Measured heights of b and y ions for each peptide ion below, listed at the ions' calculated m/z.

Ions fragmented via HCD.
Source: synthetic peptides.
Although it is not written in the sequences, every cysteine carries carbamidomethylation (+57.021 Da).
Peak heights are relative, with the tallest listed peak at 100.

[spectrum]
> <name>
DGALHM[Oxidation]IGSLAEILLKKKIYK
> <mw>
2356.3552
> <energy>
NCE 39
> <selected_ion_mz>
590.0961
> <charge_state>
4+
M/Z  abundance  Ion
147.113  98  y1
173.056  81  b2
244.093  75  b3
310.176  85  y2
321.139  6  b6^2
357.177  8  b4
423.260  23  y3
449.708  9  b9^2
460.818  14  y7^2
494.236  23  b5
517.360  30  y8^2
551.355  31  y4
573.902  40  y9^2
638.424  34  y10^2
641.271  25  b6
667.736  11  y17^3
673.942  100  y11^2
679.450  44  y5
730.484  21  y12^2
754.355  9  b7
774.000  20  y13^2
802.511  29  y14^2
807.545  50  y6
811.377  12  b8
898.409  9  b9
920.629  43  y7
932.571  8  y16^2
1033.713  40  y8
1146.797  15  y9

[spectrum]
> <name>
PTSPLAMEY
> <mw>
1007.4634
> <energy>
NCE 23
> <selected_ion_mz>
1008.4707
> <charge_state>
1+
M/Z  abundance  Ion
286.140  4  b3
496.277  21  b5
567.314  52  b6
698.354  67  b7
723.338  83  y6
810.370  33  y7
827.397  100  b8

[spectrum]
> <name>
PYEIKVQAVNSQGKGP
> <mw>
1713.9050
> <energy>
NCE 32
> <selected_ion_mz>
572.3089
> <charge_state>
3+
M/Z  abundance  Ion
116.071  99  y1
173.092  100  y2
261.123  60  b2
301.187  17  y3
358.208  26  y4
390.166  58  b3
465.258  18  b8^2
503.250  25  b4
571.814  17  b10^2
573.299  89  y6
606.838  12  y12^2
631.345  14  b5
663.380  14  y13^2
679.359  12  b12^2
687.342  55  y7
727.902  27  y14^2
786.410  19  y8
800.428  26  b15^2
809.433  58  y15^2
857.448  24  y9
858.472  15  b7
929.509  17  b8
985.506  14  y10
1028.578  22  b9

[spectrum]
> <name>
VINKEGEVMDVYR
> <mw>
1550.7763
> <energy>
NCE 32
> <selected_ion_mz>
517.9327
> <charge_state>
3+
M/Z  abundance  Ion
175.119  74  y1
213.160  22  b2
338.182  26  y2
437.251  47  y3
552.278  100  y4
613.298  28  y10^2
670.319  53  y11^2
683.318  95  y5
726.861  19  y12^2
770.404  38  b7
782.387  31  y6
869.473  16  b8
911.429  7  y7
968.451  52  y8
1097.493  59  y9

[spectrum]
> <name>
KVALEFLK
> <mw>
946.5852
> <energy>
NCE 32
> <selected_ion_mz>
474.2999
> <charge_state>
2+
M/Z  abundance  Ion
147.113  39  y1
228.171  8  b2
260.197  24  y2
407.265  31  y3
536.308  15  y4
541.334  7  b5
649.392  13  y5
688.403  17  b6
720.429  100  y6
801.487  13  b7
819.497  54  y7

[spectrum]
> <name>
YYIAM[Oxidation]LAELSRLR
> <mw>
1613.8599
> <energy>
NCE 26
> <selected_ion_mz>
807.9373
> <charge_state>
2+
M/Z  abundance  Ion
175.119  95  y1
288.203  23  y2
327.134  100  b2
440.218  34  b3
444.304  9  y3
479.296  8  y8^2
511.255  24  b4
552.813  9  y9^2
588.332  19  y10^2
644.420  55  y5
644.874  29  y11^2
658.291  14  b5
726.406  9  y12^2
771.375  23  b6
773.463  13  y6
842.412  14  b7
844.500  19  y7
957.584  12  y8
971.454  16  b8
1175.656  14  y10
1440.755  28  b12

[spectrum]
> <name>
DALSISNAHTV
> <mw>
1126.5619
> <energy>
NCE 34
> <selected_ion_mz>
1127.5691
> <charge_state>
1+
M/Z  abundance  Ion
187.071  16  b2
219.134  8  y2
300.155  34  b3
356.193  100  y3
387.187  47  b4
427.230  23  y4
500.271  8  b5
541.273  19  y5
587.304  10  b6
628.305  45  y6
701.346  4  b7
741.389  8  y7
772.384  51  b8
828.421  14  y8
909.442  39  b9
941.505  5  y9
1010.490  24  b10
1012.542  6  y10

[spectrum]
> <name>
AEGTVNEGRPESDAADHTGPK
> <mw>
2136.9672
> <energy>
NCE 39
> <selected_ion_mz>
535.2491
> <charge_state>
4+
M/Z  abundance  Ion
147.113  18  y1
201.087  73  b2
244.166  37  y2
258.108  12  b3
270.150  10  y5^2
301.187  58  y3
327.664  3  y6^2
359.156  3  b4
363.182  5  y7^2
398.701  8  y8^2
402.235  48  y4
479.895  3  y14^3
539.294  47  y5
612.778  8  y12^2
654.321  27  y6
719.339  63  y14^2
725.358  27  y7
783.861  38  y15^2
796.395  25  y8
840.882  100  y16^2
890.416  20  y17^2
911.422  5  y9
998.454  5  y10
1224.549  17  y12

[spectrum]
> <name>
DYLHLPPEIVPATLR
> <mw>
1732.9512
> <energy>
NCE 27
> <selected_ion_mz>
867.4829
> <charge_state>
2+
M/Z  abundance  Ion
529.241  30  b4
546.824  7  y10^2
557.341  2  y5
642.325  47  b5
671.896  4  y12^2
728.438  1  y13^2
739.377  1  b6
995.588  4  y9
1092.641  100  y10
1177.625  1  b10
1205.725  9  y11

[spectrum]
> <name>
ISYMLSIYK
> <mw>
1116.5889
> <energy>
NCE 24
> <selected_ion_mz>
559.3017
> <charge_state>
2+
M/Z  abundance  Ion
147.113  4  y1
201.123  44  b2
310.176  7  y2
364.187  6  b3
423.260  2  y3
459.244  18  y7^2
495.227  4  b4
510.292  15  y4
608.311  2  b5
623.376  27  y5
695.343  1  b6
754.417  33  y6
917.480  100  y7
1004.512  88  y8

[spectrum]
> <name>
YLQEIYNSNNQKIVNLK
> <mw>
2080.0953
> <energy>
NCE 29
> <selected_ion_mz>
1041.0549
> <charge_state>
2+
M/Z  abundance  Ion
147.113  14  y1
260.197  21  y2
277.155  24  b2
374.240  59  y3
405.213  52  b3
473.308  55  y4
534.256  93  b4
586.392  34  y5
647.340  24  b5
714.487  17  y6
717.889  14  y12^2
774.431  24  y13^2
810.403  14  b6
838.952  21  y14^2
842.546  7  y7
902.981  55  y15^2
956.589  10  y8
959.523  17  y16^2
968.002  10  b16^2
1070.632  14  y9
1157.664  41  y10
1271.707  59  y11
1434.770  100  y12
1547.854  21  y13
1608.802  14  b13
1676.897  14  y14
1707.870  14  b14